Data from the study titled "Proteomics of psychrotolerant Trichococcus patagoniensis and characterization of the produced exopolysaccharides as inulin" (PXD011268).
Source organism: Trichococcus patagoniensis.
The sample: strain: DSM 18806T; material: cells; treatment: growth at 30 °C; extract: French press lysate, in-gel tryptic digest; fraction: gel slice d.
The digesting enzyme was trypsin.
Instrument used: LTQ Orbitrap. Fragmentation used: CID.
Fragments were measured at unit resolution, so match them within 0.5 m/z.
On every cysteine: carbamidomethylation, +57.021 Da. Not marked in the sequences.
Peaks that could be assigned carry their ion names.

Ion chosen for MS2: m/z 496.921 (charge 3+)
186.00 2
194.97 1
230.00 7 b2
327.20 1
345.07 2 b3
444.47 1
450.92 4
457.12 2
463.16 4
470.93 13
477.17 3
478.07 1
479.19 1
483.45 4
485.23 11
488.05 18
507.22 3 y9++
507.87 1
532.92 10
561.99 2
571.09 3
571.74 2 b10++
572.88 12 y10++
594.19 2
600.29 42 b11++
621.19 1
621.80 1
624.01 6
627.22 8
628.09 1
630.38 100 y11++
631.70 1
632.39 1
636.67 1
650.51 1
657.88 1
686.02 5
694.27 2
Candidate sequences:
- TQDMLSQIKPGDR [99%]
Chemical formula: C61H105N19O22S
Calculated mass: 1487.7402 Da
Explained intensity: 59%
Backbone bonds with an ion: 5 of 12
Organism: Trichococcus patagoniensis
Neutral mass: 1487.741 Da